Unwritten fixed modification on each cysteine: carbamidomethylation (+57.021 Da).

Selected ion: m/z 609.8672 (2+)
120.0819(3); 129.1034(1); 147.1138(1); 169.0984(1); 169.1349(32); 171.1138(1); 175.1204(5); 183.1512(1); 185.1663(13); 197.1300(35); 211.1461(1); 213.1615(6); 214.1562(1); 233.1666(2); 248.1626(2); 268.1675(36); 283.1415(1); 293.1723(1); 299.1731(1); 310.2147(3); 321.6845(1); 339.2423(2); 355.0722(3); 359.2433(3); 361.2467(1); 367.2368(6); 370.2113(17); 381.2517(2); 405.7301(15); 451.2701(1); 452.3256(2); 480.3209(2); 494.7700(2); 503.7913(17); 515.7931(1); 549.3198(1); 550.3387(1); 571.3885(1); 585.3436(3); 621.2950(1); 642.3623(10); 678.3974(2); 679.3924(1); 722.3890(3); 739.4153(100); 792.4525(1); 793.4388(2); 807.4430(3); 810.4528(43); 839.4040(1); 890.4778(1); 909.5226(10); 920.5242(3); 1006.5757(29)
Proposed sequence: VLPVAPGPELAR 0.99
Modified residues: none
Molecular formula: C56H95N15O15
Calculated mass: 1217.7132 Da
Mass error: +5.4 ppm
Share of listed intensity explained: 89%
Bonds covered: 8 of 11
Species: Homo sapiens
Measured neutral mass: 1217.720 Da
Peak assignments: internal-AP 169.10 | internal-PV-CO 169.13 | internal-VA 171.11 | y1 175.12 | internal-LP-CO 183.15 | a2 185.17 | internal-PV 197.13 | internal-LP 211.15 | b2 213.16 | internal-PVA 268.17 | b3 310.21 | y6++ 321.68 | y3 359.24 | y7++ 370.21 | internal-LPVA 381.25 | y8++ 405.73 | a5 452.33 | b5 480.32 | y10++ 503.79 | y5 585.34 | y6 642.36 | y7-NH3 722.39 | y7 739.42 | y8 810.45 | y9 909.52 | y10 1006.58

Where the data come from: The biological source of the sample is Homo sapiens. Fragmentation mode: HCD.